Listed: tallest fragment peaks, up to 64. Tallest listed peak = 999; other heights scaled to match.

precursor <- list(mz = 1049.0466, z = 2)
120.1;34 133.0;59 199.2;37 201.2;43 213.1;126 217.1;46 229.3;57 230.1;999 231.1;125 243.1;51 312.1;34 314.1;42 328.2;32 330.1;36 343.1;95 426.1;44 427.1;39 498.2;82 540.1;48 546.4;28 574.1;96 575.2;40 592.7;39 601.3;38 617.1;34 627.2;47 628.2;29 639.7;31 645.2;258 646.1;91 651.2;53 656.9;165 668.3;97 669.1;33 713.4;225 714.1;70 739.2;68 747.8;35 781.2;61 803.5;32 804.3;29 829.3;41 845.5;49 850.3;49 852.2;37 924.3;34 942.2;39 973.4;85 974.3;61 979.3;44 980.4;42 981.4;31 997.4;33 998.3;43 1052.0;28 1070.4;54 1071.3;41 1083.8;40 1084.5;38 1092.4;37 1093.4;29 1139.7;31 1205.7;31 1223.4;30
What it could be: {"FPDTLAPSLQNQLSELLPN": 0.90}
PTMs: none | Chemical formula: C94H149N23O31 | Monoisotopic mass: 2096.0790 Da | Precursor mass error: -0.2 ppm | Intensity explained: 47% | Bond coverage: 8 of 18 | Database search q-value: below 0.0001 | Protein's organism: Drosophila melanogaster | Neutral mass: 2096.079 Da
Fragment ions:
230.1 y2
645.2 b6
213.1 y2-NH3
574.1 b5
343.1 y3
646.1 b6 M+1
714.1 a7
133.0 y1
1070.4 b10
627.2 b6-H2O
217.1 a2
1071.3 b10 M+1
829.3 b8
575.2 b5 M+1
942.2 b9
617.1 a6
924.3 b9-H2O

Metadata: Species listed for the study: Drosophila melanogaster and Homo sapiens. Conditions of this sample: strain: S2. Digestion protease: trypsin. The instrument was Orbitrap Fusion. Fragment masses are of low resolution, good to about 0.5 m/z.